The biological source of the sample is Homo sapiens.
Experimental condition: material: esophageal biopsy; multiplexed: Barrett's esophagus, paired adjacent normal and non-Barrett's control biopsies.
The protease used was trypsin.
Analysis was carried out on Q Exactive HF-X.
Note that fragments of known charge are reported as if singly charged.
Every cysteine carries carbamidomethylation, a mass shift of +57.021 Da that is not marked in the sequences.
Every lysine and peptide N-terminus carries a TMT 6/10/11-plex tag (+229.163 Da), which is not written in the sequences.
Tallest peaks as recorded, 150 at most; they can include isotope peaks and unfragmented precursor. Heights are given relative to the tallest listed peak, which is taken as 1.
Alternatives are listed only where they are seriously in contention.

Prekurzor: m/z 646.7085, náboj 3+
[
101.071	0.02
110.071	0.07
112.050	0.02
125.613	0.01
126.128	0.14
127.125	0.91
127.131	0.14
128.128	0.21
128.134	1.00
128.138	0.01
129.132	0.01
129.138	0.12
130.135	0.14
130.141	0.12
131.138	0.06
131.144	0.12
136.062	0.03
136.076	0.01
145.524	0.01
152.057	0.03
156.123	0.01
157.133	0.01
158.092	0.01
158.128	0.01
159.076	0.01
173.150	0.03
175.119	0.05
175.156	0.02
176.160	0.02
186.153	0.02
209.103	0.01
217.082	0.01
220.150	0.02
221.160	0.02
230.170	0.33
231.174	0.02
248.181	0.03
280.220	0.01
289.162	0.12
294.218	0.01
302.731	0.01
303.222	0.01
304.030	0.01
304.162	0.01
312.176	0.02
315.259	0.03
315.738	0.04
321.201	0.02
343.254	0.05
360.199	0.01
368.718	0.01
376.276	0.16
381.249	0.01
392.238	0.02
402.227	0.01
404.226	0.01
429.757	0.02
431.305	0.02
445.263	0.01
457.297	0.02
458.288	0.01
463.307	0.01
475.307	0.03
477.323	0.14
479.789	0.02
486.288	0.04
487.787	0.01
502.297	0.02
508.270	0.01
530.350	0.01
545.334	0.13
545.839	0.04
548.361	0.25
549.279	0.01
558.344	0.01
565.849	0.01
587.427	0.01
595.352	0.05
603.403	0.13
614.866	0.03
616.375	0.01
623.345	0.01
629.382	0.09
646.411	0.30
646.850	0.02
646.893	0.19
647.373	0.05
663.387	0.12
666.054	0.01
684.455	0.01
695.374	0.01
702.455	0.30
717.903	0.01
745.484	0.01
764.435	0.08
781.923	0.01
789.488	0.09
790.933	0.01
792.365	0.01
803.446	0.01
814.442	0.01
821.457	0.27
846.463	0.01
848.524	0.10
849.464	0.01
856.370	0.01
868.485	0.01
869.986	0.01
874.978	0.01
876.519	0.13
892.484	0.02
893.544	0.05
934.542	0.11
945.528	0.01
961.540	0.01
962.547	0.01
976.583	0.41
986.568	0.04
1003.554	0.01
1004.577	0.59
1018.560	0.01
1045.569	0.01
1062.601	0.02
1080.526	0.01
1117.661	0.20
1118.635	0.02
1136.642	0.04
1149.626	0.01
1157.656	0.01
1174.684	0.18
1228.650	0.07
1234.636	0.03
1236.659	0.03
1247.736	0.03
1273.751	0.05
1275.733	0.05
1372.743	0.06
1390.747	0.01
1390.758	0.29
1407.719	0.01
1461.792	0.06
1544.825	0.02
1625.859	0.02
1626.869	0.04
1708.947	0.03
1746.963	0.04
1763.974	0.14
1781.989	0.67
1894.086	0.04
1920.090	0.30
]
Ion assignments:
y1	376.28
y2	477.32
y3	548.36
y4	663.39
y5	764.44
y6	821.46
y7	934.54
y8	1062.60
y9	1149.63
y10	1236.66
b1	587.43
b1^2	294.22
b2	702.46
b3	789.49
b4	876.52
b5	1004.58
b6	1117.66
b7	1174.68
b8	1275.73
b9	1390.76
b10	1461.79
b11^2	781.92
y3-H2O	530.35
y6-H2O	803.45
y6-H2O^2	402.23
y8-NH3	1045.57
b4-H2O^2	429.76
b5-H2O	986.57
b7-NH3	1157.66
b9-H2O	1372.74
b11-H2O	1544.83
a4	848.52
a5	976.58
a8	1247.74
GT internal	159.08
TD internal	217.08
Q immonium	101.07
intact tag	230.17
reporter	126.13
reporter	127.13
reporter	127.13
reporter	128.13
reporter	128.13
reporter	128.14
reporter	129.13
reporter	129.14
reporter	130.14
reporter	130.14
reporter	131.14
reporter	131.14
intact tag iso1	231.17
First choice: KDSSQLGTDATK
Match probability: 99%
Molecular formula: C74[13C]12H147N18[15N]3O28 | Monoisotopic mass: 1937.1038 Da | Error: -0.1 ppm | Share of listed intensity explained: 65% | Species: Homo sapiens | Neutral mass: 1937.104 Da | Residues the ladder does not order: none